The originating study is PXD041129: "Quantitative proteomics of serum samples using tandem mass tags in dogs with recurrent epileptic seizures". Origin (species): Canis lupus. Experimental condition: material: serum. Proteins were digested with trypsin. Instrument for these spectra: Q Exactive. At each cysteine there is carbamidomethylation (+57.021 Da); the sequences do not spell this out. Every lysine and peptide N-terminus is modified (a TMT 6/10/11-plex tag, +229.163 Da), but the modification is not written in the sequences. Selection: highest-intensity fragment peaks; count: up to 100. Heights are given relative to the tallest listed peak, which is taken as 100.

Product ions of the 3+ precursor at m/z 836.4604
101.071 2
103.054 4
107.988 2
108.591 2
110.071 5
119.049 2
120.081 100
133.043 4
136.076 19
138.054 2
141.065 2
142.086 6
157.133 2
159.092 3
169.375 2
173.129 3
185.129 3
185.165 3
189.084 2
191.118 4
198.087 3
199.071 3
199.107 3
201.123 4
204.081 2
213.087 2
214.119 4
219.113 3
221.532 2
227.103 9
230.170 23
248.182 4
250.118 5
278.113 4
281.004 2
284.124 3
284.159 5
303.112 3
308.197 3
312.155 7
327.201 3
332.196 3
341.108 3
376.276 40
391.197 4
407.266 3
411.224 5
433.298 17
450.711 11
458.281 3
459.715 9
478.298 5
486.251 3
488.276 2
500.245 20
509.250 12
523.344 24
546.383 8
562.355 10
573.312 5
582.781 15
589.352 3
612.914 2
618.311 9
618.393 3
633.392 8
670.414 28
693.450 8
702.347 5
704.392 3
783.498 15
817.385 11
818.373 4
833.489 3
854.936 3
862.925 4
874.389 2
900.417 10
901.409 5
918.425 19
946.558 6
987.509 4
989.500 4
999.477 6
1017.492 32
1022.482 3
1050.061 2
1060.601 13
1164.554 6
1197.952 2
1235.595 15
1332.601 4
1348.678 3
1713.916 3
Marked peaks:
120.081: F immonium
136.076: Y immonium
157.133: internal AL-CO
173.129: internal TV-CO
185.129: internal AL
191.118: internal FA-CO
201.123: internal TV
214.119: internal VN
219.113: internal FA
230.170: tag ion
250.118: internal NY-CO
278.113: internal NY
327.201: y3-NH3^2
332.196: internal FAL
376.276: y1
391.197: internal NYI
458.281: b2
523.344: y2
573.312: b3
670.414: y3
702.347: b4
783.498: y4
817.385: b5
900.417: b6-H2O
918.425: b6
946.558: y5
989.500: a7
999.477: b7-H2O
1017.492: b7
1060.601: y6
1164.554: b8
1235.595: b9
1348.678: b10
Candidate peptides: {"DLDEDTVFALVNYIFFK": "high, 90%"}
PTMs: only the fixed ones
Elemental formula: C114[13C]8H181N21[15N]2O33
Calculated mass: 2506.3401 Da
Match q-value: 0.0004
Residues whose order the peaks leave open: D1-L2